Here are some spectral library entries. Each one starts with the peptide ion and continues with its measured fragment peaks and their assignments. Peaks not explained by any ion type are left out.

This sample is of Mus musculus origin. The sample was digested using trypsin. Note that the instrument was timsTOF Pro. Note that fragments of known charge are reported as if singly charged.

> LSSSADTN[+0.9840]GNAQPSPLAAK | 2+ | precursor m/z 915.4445
	270.139, 0.021 (b3-H2O+)
	289.184, 0.031 (y3+)
	361.134, 0.032 (internal-SSAD)
	402.270, 0.023 (y4+)
	428.207, 0.028 (b5-H2O+)
	499.320, 0.213 (y5+)
	537.302, 0.042 (internal-PSPLAA)
	543.244, 0.020 (b6-H2O+)
	561.253, 0.019 (b6+)
	586.350, 0.029 (y6+)
	665.391, 0.023 (y7-H2O+)
	683.405, 1.000 (y7+)
	777.319, 0.109 (b8+)
	794.437, 0.142 (y8-NH3+)
	811.462, 0.143 (y8+)
	882.503, 0.152 (y9+)
	948.385, 0.027 (b10+)
	1019.435, 0.061 (b11+)
	1036.520, 0.031 (y11-NH3+)
	1053.564, 0.202 (y11+)
	1147.480, 0.034 (b12+)
	1168.591, 0.127 (y12+)
	1384.658, 0.076 (y14+)
	1716.782, 0.040 (y18+)
	1829.879, 0.649 (parent+)
Confidence: almost certain, 99%

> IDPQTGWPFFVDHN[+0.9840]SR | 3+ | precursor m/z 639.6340
	392.198, 0.274 (internal-PFF)
	514.238, 0.394 (y4+)
	629.267, 0.610 (y5+)
	644.790, 0.109 (y10-NH3++)
	728.330, 0.838 (y6+)
	732.335, 0.274 (y12++)
	796.373, 0.536 (y13++)
	828.373, 0.212 (b14++)
	844.895, 0.190 (y14++)
	858.372, 0.034 (y7-NH3+)
	1119.522, 0.687 (y9+)
	1670.762, 1.000 (y14-H2O+)
Confidence: highly likely, 95%